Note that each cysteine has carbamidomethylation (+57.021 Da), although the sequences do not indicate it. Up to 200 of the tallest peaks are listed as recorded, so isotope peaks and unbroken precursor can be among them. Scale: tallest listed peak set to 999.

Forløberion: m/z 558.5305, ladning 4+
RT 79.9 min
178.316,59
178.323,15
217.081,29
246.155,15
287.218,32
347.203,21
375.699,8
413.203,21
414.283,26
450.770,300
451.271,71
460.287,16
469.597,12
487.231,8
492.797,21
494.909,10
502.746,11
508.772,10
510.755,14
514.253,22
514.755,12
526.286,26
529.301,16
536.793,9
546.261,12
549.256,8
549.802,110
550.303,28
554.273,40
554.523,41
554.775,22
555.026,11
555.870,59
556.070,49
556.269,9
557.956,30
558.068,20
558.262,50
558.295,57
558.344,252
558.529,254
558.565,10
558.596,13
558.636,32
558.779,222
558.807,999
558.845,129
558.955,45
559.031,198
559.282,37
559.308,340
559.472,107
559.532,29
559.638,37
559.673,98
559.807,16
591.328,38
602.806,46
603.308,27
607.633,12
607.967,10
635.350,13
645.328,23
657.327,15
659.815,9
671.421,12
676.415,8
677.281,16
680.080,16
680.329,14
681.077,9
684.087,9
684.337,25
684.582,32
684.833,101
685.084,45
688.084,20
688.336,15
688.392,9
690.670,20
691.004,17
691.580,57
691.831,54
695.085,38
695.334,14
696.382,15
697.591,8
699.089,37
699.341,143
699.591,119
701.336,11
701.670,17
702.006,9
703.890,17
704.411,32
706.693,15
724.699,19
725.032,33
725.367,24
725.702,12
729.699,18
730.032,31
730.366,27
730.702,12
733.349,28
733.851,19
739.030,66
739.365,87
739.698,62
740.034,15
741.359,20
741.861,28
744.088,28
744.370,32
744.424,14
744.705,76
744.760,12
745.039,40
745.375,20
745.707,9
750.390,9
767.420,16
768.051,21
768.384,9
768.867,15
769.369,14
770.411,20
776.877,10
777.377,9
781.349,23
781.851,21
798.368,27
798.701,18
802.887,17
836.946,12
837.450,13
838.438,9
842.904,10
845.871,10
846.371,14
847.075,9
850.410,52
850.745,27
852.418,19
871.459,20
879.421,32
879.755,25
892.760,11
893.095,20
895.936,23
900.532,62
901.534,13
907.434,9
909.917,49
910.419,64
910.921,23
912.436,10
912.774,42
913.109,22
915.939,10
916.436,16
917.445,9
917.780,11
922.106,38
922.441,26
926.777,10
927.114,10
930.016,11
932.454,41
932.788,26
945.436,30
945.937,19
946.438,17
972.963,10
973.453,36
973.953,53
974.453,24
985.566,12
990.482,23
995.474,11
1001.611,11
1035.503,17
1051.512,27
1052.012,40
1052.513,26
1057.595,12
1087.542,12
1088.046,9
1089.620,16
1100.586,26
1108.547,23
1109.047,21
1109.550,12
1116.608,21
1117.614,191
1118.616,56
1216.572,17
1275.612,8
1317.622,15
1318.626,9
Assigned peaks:
  602.806 y11(2+)
  684.337 y12(2+)
  776.877 y14(2+)
  850.410 y15(2+)
  414.283 z4
  671.421 z6
  508.772 z9(2+)
  768.867 z14(2+)
  915.939 z16(2+)
  973.453 z17(2+)
  750.390 b6
  375.699 b6(2+)
  514.253 b8(2+)
  287.218 c2
  696.382 c5
  767.420 c6
  1216.572 c10
  1317.622 c11
  781.349 c13(2+)
  845.871 c14(2+)
  909.917 c15(2+)
  945.436 c16(2+)
  1051.512 c18(2+)
  554.273 p-NH3(4+)
  558.529 p(4+)
  744.370 p(3+)
  514.755 b8(2+)+i
  554.523 p-NH3(4+)+i
  554.775 p-NH3(4+)+2i
  555.026 p-NH3(4+)+3i
  603.308 y11(2+)+i
  744.705 p(3+)+i
  745.039 p(3+)+2i
  745.375 p(3+)+3i
  769.369 z14(2+)+i
  777.377 y14(2+)+i
  781.851 c13(2+)+i
  846.371 c14(2+)+i
  910.419 c15(2+)+i
  910.921 c15(2+)+2i
  916.436 z16(2+)+i
  945.937 c16(2+)+i
  946.438 c16(2+)+2i
  973.953 z17(2+)+i
  974.453 z17(2+)+2i
  1052.012 c18(2+)+i
  1052.513 c18(2+)+2i
  1318.626 c11+i
Peptide: IRDFFANYGDTDEEKAVLK - almost certain, 99%
Modifications: none
Calculated mass: 2230.0906 Da
Share of listed intensity explained: 18%
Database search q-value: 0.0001
Precursor neutral mass: 2230.093 Da
Likely interfering peptide: DTPVIMLTAR (2+), giving b2 217.081, y2 246.155, y3 347.203, b4 413.203, y4 460.287, b5 526.286, y5 591.328, b6 657.327, y6 704.411, b7 770.411, b8 871.459, y8 900.532

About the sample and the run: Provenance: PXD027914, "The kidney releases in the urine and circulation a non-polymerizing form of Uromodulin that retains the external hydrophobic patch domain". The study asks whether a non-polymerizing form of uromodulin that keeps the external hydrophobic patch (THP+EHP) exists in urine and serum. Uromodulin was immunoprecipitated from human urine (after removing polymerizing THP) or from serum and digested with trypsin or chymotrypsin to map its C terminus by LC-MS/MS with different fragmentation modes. Sample details: organism: Homo sapiens; method: Orbitrap Fusion Lumos, trypsin digest, EThcD. Protease for the digest: trypsin. Note that fragmentation was by EThcD.